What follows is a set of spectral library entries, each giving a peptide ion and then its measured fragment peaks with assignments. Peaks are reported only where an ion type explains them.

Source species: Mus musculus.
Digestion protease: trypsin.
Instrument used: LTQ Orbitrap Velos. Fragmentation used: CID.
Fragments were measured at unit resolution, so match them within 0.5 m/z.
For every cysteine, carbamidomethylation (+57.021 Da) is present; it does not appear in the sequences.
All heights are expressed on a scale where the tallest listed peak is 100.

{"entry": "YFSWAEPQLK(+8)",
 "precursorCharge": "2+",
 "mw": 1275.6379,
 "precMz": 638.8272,
 "ions": {"268.29": [3, "y2"], "283.20": [37, "a2"], "311.24": [21, "b2"], "380.27": [5, "b3-18"], "398.26": [12, "b3"], "399.40": [2, "b3 13C"], "440.32": [2, "y7^2"], "493.34": [56, "y4"], "494.34": [6, "y4 13C"], "556.28": [7, "a4"], "566.27": [16, "b4-18"], "584.35": [3, "b4"], "604.36": [27, "y5-18"], "655.38": [4, "b5"], "693.48": [72, "y6"], "694.50": [14, "y6 13C"], "756.43": [3, "a6"], "766.39": [11, "b6-18"], "767.56": [4, "b6-18 13C"], "784.45": [12, "b6"], "785.48": [5, "b6 13C"], "879.56": [34, "y7"], "880.55": [7, "y7 13C"], "948.65": [7, "y8-18"], "966.60": [100, "y8"], "967.58": [28, "y8 13C"], "1113.72": [2, "y9"], "1122.63": [5, "b9"], "1123.68": [3, "b9 13C"]}}
Certainty: near certain

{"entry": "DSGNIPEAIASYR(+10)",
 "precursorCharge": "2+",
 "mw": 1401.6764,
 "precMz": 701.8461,
 "ions": {"374.26": [7, "b4"], "435.27": [4, "y3"], "459.20": [7, "a5"], "469.36": [3, "b5-18"], "470.26": [12, "b5-17"], "471.29": [2, "b5-17 13C"], "487.29": [30, "b5"], "506.32": [10, "y4"], "507.43": [1, "y4 13C"], "584.29": [6, "b6"], "619.42": [4, "y5"], "880.58": [3, "b9-17"], "881.66": [1, "b9-17 13C"], "897.53": [5, "b9"], "916.61": [100, "y8"], "917.58": [25, "y8 13C"], "968.56": [2, "b10"], "1029.67": [4, "y9"], "1030.61": [1, "y9 13C"]}}
Certainty: near certain

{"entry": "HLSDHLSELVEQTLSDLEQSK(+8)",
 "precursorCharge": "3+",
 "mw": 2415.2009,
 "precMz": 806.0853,
 "ions": {"370.38": [24, "y3"], "460.34": [49, "b8^2"], "516.98": [82, "b9^2"], "566.31": [70, "b10^2"], "612.37": [62, "y5"], "694.79": [50, "b12^2"], "703.42": [35, "b6"], "727.48": [100, "y6"], "728.35": [28, "y6 13C"], "745.66": [93, "b13^2"], "749.65": [24, "y13^2"], "814.47": [92, "y7"], "919.50": [33, "b8"], "927.58": [88, "y8"], "928.64": [38, "y8 13C"], "959.74": [79, "b17^2"], "982.80": [41, "y17^2"], "1024.12": [90, "b18^2"], "1028.48": [90, "y9"], "1088.45": [50, "b19^2"], "1131.72": [55, "b10 or b20^2"], "1260.55": [22, "b11"], "1285.84": [59, "y11"], "1286.82": [22, "y11 13C"]}}
Certainty: near certain

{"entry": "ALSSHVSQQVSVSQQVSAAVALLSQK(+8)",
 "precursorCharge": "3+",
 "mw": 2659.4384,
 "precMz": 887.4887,
 "ions": {"370.32": [32, "y3"], "483.35": [20, "y4"], "596.40": [25, "y5"], "667.51": [54, "y6"], "766.61": [52, "y7"], "784.06": [40, "b15^2"], "833.79": [52, "b16^2"], "837.66": [39, "y8"], "838.70": [12, "y8 13C"], "908.76": [29, "y9"], "909.69": [12, "y9 13C"], "948.34": [15, "b19^2"], "988.80": [12, "b20-18^2"], "995.73": [100, "y10"], "996.71": [41, "y10 13C"], "1024.26": [18, "b21-18^2"], "1033.80": [30, "y20^2"], "1037.67": [32, "b10"], "1038.65": [15, "b10 13C"], "1089.91": [35, "b22^2"], "1094.77": [38, "y11"], "1095.88": [20, "y11 13C"], "1124.73": [15, "b11"], "1146.47": [57, "b23^2"], "1189.71": [13, "b24^2"], "1195.56": [11, "y23^2"], "1222.75": [16, "y12"], "1223.77": [31, "b12"], "1224.75": [16, "b12 13C"]}}
Certainty: near certain

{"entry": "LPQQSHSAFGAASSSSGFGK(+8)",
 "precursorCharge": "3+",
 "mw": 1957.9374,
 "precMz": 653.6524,
 "ions": {"390.03": [11, "b7^2"], "416.40": [25, "y4"], "425.35": [14, "b8^2"], "527.44": [22, "b10^2"], "554.40": [13, "b5"], "563.04": [63, "b11^2"], "590.41": [31, "y6"], "598.51": [39, "b12^2"], "677.45": [54, "y7"], "678.62": [13, "y7 13C"], "764.50": [100, "y8"], "765.45": [30, "y8 13C"], "835.58": [54, "y9"], "836.60": [20, "y9 13C"], "849.59": [14, "b8"], "874.75": [25, "b18^2"], "906.58": [23, "y10"], "907.58": [13, "y10 13C"], "923.78": [11, "y19^2"], "963.59": [39, "y11"], "964.57": [17, "y11 13C"]}}
Certainty: near certain

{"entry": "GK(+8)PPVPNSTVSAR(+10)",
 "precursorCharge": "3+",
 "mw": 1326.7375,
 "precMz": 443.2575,
 "ions": {"185.05": [7, "y1"], "194.11": [23, "b2"], "256.32": [9, "y2"], "316.13": [9, "y6^2"], "341.20": [11, "b7-17^2 or b7-18^2"], "343.36": [29, "y3"], "388.31": [3, "b4"], "412.44": [36, "y8-18^2"], "470.23": [21, "b5-17"], "487.35": [51, "b5"], "488.43": [11, "b5 13C"], "543.33": [14, "y5"], "544.38": [4, "y5 13C"], "558.91": [53, "y11-18^2"], "567.96": [100, "y11^2"], "630.40": [23, "y6"], "631.39": [7, "y6 13C"], "744.52": [11, "y7"]}}
Certainty: near certain